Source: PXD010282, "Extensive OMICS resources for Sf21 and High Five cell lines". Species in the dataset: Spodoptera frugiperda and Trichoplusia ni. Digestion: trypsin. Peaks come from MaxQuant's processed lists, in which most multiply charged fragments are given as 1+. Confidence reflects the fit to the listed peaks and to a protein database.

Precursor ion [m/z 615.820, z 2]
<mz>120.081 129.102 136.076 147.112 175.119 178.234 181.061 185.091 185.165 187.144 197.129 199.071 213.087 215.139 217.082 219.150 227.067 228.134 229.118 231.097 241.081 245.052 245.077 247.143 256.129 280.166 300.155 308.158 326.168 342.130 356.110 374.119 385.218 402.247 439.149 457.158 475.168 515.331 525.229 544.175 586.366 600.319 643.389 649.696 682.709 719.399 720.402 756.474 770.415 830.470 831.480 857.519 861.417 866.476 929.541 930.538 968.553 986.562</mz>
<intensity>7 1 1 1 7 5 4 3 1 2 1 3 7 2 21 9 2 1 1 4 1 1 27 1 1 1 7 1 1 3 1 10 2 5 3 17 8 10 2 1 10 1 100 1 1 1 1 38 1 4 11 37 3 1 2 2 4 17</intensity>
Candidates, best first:
  DEETLGALNIR: 0.99
Modifications: none
Bond coverage: 8 of 10
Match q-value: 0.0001
Protein match: very-long-chain enoyl-CoA reductase (LOC113496889, A0A7E5VUQ6)
Protein's organism: Trichoplusia ni
Observed mass: 1229.625 Da
Marked peaks:
m/z 175.119: y1
m/z 187.144: internal TL-CO
m/z 197.129: internal TL-H2O
m/z 213.087: internal ET-H2O
m/z 215.139: internal TL
m/z 217.082: a2
m/z 227.067: b2-H2O
m/z 228.134: internal LN
m/z 231.097: internal ET
m/z 245.077: b2
m/z 356.110: b3-H2O
m/z 374.119: b3
m/z 385.218: y3-NH3
m/z 402.247: y3
m/z 457.158: b4-H2O
m/z 475.168: b4
m/z 515.331: y4
m/z 586.366: y5
m/z 643.389: y6
m/z 756.474: y7
m/z 857.519: y8
m/z 968.553: y9-H2O
m/z 986.562: y9